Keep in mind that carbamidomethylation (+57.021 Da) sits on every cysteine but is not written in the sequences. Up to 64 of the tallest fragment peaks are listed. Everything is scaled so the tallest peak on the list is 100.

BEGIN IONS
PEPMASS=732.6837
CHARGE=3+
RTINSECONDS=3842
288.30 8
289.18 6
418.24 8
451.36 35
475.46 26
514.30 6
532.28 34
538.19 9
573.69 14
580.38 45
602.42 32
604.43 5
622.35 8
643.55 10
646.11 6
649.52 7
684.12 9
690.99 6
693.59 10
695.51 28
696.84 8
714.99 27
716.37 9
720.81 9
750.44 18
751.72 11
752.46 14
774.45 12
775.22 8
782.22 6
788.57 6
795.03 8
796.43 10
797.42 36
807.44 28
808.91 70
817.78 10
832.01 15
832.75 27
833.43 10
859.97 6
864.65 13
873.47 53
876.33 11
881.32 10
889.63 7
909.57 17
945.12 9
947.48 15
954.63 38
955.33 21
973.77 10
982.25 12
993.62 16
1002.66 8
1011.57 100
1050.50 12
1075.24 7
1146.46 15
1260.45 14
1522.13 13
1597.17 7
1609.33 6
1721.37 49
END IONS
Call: YGPGSGSGAAAAGAAGGEGGIEYIR - secure
PTMs: none; Chemical formula: C93H142N28O34; Monoisotopic mass: 2195.0243 Da; Mass error: +2.3 ppm; Share of listed intensity explained: 58%; Backbone bonds with an ion: 14 of 24; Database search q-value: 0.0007; Protein match: Major ampullate spidroin 3C variant 1 (MaSp3C1, A0A8X6USJ2); Organism: Nephila pilipes; Precursor neutral mass: 2195.029 Da; Order taken from the database: Y1-A10, G13-A14
What each peak is: 288.30 [y2], 451.36 [y3], 538.19 [b14(2+)], 573.69 [b15(2+)], 580.38 [y4], 602.42 [b16(2+)], 693.59 [y5], 695.51 [b18(2+)], 696.84 [y15(2+)], 714.99 [b19-H2O(2+)], 716.37 [b9-H2O], 750.44 [y6], 752.46 [b20(2+)], 807.44 [y7], 808.91 [b21(2+)], 864.65 [b22-H2O(2+)], 873.47 [b22(2+)], 876.33 [b11], 947.48 [b12], 954.63 [b23(2+)], 993.62 [y9], 1002.66 [b24-H2O(2+)], 1011.57 [b24(2+)], 1050.50 [y10], 1146.46 [b15], 1260.45 [b17]

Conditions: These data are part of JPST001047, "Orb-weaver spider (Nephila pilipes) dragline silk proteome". The sample was taken from Nephila pilipes. Sample conditions: material: dragline silk. Protease used: trypsin. The experiment used LTQ Orbitrap as its mass spectrometer. Low-resolution MS/MS; allow 0.5 m/z on fragment masses.